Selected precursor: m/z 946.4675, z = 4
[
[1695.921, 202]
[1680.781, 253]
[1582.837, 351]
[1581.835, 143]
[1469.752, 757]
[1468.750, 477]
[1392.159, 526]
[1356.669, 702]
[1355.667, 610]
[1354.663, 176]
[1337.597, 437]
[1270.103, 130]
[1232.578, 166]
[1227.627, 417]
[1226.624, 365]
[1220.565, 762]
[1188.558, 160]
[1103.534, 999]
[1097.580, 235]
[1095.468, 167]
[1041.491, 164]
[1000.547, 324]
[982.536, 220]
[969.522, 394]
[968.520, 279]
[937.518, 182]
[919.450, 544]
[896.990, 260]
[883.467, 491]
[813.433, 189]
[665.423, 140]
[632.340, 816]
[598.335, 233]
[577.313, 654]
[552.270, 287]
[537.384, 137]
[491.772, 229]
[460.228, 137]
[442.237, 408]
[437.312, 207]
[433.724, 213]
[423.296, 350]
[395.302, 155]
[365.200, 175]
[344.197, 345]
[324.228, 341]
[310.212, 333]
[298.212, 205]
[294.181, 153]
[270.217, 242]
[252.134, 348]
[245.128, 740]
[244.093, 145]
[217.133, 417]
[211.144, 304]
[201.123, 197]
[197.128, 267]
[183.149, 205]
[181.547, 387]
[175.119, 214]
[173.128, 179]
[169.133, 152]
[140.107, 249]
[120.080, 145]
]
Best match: K(+56.03)IGYNPATVPFVPISGWHGDNMLEPSPNMPWFK
Chance of being right: 0.35
Not ruled out: nothing close
Peak annotations: 120.080 [F immonium] | 270.217 [a2] | 294.181 [y2] | 298.212 [b2] | 310.212 [internal-VPI] | 344.197 [internal-VPF] | 365.200 [b6++] | 442.237 [b8-H2O++] | 460.228 [y7++] | 491.772 [b9-H2O++] | 552.270 [y9++] | 577.313 [y4] | 632.340 [b5] | 883.467 [b8-H2O] | 919.450 [y7] | 982.536 [b9-H2O] | 1000.547 [b9] | 1103.534 [y9] | 1220.565 [y21++] | 1232.578 [y10] | 1270.103 [y22++] | 1392.159 [y24++]

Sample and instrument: Species in the dataset: Escherichia coli and Homo sapiens. Sample details: strain: A549; material: cells; treatment: no fixation; dose: 1 mM labeling reagent; time: 30 min labeling; medium: Ham's F-12K with 10% FBS. Cleaved with trypsin. The mass spectrometer used was Orbitrap Eclipse, with HCD as the fragmentation method.